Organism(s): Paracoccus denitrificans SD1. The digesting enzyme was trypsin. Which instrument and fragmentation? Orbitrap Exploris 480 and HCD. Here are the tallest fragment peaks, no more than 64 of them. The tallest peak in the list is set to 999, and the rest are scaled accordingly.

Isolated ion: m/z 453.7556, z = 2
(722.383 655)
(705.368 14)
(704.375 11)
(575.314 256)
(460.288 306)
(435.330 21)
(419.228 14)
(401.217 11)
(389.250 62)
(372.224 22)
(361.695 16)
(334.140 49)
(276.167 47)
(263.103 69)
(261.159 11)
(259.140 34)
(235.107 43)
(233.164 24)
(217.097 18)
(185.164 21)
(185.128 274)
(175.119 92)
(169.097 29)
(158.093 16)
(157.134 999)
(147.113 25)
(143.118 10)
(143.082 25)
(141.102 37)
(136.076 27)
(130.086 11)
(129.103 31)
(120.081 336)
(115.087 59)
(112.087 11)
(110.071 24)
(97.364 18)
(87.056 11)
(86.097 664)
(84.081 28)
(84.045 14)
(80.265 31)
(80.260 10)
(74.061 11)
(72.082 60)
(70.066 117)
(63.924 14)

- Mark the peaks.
  175.119: y(1) +R, 276.167: y(2) +T, 389.250: y(3) +I, 460.288: y(4) +A, 575.314: y(5) +D, 722.383: y(6) +F, 361.695: y(6)²⁺, 185.128: b(2) +AI, 158.093: y(1)-NH3, 259.140: y(2)-NH3, 372.224: y(3)-NH3, 704.375: y(6)-H2O, 157.134: a(2), 233.164: int IF-CO, 235.107: int FD-CO, 261.159: int IF, 263.103: int FD, 334.140: int FDA, 74.061: imm(T), 86.097: imm(L/I), 112.087: imm(R-NH3), 120.081: imm(F)

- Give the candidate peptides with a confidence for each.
  1) AIFDAITR (0.99)